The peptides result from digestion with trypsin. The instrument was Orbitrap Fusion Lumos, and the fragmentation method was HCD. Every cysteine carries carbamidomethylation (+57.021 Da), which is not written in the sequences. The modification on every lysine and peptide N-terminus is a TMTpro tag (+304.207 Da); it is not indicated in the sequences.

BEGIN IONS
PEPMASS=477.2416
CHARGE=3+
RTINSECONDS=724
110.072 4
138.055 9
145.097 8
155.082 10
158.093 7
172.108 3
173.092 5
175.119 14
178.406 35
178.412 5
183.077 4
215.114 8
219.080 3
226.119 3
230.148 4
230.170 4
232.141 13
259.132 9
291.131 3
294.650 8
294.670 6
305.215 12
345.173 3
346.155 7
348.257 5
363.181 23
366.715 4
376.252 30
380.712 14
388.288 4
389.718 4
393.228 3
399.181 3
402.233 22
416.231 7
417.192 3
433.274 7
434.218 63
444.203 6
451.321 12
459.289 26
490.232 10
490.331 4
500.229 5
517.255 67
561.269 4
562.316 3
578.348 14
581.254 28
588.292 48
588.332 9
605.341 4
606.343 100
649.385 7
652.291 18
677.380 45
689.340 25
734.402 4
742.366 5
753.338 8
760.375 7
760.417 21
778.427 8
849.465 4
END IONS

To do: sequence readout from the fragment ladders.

Converting the precursor at m/z 477.2416 (3+) to neutral mass gives 1428.703 Da.

Reading from the C-terminal end, the y series starts at water plus a proton (19.018):
y1 175.119: +156.101 = R
y2 232.141: +57.022 = G
y3 363.181: +131.040 = M
y4 434.218: +71.037 = A
y5 581.254: +147.036 = M(+15.99)
y6 652.291: +71.037 = A
y7 753.338: +101.047 = T
MH+ exceeds the last y ion by 676.37, corresponding to possibly W + W, after taking off the terminal +304.21

Starting from a proton (1.007), the b series reads from the N-terminus:
b1 376.252: +375.245 = A with the terminal +304.21
b3 606.343: +230.091 = perhaps E + T, or M + V (order unknown)
b4 677.380: +71.037 = A
b5 778.427: +101.047 = T
b6 849.465: +71.038 = A

Putting the steps together: A{230.091}ATAM(ox)AMGR. This is not a full sequence.

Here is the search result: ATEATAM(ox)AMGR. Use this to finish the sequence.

TE accounts for the 230.091 gap (calc. 230.090).
The whole peptide comes to 1428.703 Da, against 1428.703 measured.

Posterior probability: 99%
What each peak is:
175.119	y1
232.141	y2
363.181	y3
434.218	y4
581.254	y5
291.131	y5(2+)
652.291	y6
753.338	y7
376.252	b1
606.343	b3
677.380	b4
778.427	b5
849.465	b6
158.093	y1-NH3
215.114	y2-NH3
345.173	y3-H2O
346.155	y3-NH3
417.192	y4-NH3
517.255	y5-CH4SO
259.132	y5-CH4SO(2+)
588.292	y6-CH4SO
689.340	y7-CH4SO
760.375	y8-CH4SO
459.289	b2-H2O
588.332	b3-H2O
760.417	b5-H2O
348.257	a1
578.348	a3
649.385	a4
145.097	internal-AT-CO
155.082	internal-AT-H2O
173.092	internal-AT
219.080	internal-AM(ox)
305.215	intact tag